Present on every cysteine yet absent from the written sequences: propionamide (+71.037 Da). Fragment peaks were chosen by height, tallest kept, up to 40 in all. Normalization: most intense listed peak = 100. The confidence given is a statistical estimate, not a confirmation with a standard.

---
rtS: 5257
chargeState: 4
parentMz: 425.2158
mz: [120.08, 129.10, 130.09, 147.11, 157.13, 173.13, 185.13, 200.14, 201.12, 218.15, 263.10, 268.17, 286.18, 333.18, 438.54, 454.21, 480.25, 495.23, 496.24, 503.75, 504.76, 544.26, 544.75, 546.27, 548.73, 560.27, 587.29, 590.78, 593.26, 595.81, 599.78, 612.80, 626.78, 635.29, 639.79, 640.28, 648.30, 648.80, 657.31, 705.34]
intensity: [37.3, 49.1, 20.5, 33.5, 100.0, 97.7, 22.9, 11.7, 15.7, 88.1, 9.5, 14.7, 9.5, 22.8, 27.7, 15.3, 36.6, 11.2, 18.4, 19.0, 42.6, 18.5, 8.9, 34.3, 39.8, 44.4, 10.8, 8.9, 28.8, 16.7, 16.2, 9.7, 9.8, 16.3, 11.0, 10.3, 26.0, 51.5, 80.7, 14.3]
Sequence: ALTVPELTQQVFDAK, carrying a calcium ion in place of two protons (+37.947 Da) at an undetermined site, 90%
Source protein: Tubulin beta chain (TUBB, P07437)
Position in protein: 283-297
Identified fragments: Imm-F 120.08; y1-H2O 129.10; y1-NH3 130.09; y1 147.11; a2 157.13; b2 185.13; y2-H2O 200.14; y2-NH3 201.12; y2 218.15; int. FD 263.10; b3-H2O 268.17; b3 286.18; y3 333.18; y4 480.25; y10-H2O(2+) 599.78; y11-H2O(2+) 648.30; y11-NH3(2+) 648.80; y11(2+) 657.31

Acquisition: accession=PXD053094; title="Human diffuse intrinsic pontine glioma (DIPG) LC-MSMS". Biological source: Homo sapiens. The study examines how H3.3K27M oncohistones drive CREB5/ID1 expression to sustain stem-like states in diffuse intrinsic pontine glioma cells, and how CREB5 cooperates with BRG1. Flag-tag immunoprecipitation coupled with mass spectrometry was used to identify interaction partners of a Flag-tagged bait, compared with an empty-vector control. Experimental condition: material: anti-Flag immunoprecipitate from whole-cell lysate; extract: Flag affinity pull-down, SDS-PAGE gel bands. The enzyme used for digestion was trypsin. Instrument = Q Exactive HF; fragmentation = HCD.